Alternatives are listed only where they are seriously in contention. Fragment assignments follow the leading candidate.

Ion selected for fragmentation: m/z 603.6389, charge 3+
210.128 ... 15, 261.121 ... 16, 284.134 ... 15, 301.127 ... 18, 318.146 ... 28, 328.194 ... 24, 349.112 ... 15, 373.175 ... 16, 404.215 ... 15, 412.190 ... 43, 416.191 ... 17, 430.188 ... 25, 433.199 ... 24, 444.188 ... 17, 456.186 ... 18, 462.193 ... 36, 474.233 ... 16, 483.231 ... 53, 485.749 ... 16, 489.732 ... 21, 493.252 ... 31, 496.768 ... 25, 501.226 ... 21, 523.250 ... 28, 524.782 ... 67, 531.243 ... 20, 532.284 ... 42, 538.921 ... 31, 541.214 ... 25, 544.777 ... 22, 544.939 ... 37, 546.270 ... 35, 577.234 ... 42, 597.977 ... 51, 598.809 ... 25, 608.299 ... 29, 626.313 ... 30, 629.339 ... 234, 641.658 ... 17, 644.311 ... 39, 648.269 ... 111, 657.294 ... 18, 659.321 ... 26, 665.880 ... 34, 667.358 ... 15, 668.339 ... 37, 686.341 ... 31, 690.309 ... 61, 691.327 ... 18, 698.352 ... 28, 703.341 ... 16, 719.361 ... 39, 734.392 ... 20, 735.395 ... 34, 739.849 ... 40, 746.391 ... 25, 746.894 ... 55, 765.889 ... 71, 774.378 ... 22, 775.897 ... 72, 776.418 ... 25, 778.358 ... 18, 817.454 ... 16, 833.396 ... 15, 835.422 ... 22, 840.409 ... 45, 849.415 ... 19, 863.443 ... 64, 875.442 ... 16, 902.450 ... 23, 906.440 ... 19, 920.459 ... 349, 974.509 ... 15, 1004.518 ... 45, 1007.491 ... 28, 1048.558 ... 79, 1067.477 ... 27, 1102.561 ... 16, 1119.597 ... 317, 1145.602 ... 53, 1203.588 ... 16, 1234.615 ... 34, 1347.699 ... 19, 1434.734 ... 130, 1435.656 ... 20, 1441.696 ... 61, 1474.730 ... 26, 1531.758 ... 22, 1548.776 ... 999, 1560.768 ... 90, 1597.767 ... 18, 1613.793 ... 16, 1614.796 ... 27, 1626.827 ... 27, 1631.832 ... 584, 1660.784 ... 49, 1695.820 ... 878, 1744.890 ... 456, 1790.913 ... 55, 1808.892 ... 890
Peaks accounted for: 1548.78 y15 | 1808.89 precursor | 1695.82 y16 | 920.46 y8 | 1119.60 y10 | 629.34 y5 | 1434.73 y13 | 1048.56 y9 | 765.89 y15-H2O²⁺ | 524.78 y9²⁺ | 863.44 y7 | 690.31 b7 | 483.23 int(PWQA) | 532.28 y4 | 462.19 b5 | 1234.62 y11 | 626.31 b7-CH4SO | 318.15 b3 | 1474.73 y14-NH3 | 776.42 y6 | 746.39 y14²⁺ | 902.45 y8-H2O | 1531.76 y15-NH3 | 1347.70 y12 | 444.19 b5-H2O | 1102.56 y10-NH3
Possible peptides:
* IM(+15.99)GGSLDAKGSFPWQAK: 99%
Calculated monoisotopic mass: 1807.8927 Da
Error: +1.2 ppm
Explained intensity: 59%
Backbone bonds with an ion: 13 of 16
Precursor neutral mass: 1807.895 Da
Stretches of unproven order: W14-K17

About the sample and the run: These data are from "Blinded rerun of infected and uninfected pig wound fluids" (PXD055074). The sample is from Sus scrofa domesticus. Sample conditions: material: wound fluid from dressing; time: 24 hours post infection (day 1); extract: endogenous peptides (30 kDa filtrate). Peptides were generated by digestion with trypsin. Analysis was carried out on timsTOF HT.